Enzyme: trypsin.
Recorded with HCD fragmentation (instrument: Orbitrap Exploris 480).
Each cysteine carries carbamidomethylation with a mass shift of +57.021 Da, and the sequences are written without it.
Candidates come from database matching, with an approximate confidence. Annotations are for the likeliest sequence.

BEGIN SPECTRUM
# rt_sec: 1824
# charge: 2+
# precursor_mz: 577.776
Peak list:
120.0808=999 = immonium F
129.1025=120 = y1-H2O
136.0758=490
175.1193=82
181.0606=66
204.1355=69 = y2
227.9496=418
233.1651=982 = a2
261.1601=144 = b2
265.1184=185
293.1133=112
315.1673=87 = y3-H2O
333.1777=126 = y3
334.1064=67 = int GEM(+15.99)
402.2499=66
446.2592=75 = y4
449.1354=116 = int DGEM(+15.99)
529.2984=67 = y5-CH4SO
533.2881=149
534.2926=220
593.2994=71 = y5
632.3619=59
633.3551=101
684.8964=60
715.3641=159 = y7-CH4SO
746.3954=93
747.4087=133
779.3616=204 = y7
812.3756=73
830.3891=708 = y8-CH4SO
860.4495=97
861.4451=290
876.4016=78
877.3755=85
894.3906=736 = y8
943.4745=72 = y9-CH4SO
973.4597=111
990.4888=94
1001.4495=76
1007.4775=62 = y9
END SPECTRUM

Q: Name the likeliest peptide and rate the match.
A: FIDGEM(+15.99)LEGK, 99%
Looks chimeric with: YENNVMNIR, 2+, precursor 576.78. Ions: y1 at 175.1193, b2 at 293.1133, y3 at 402.2499, y4 at 533.2881, y6 at 746.3954, y7 at 860.4495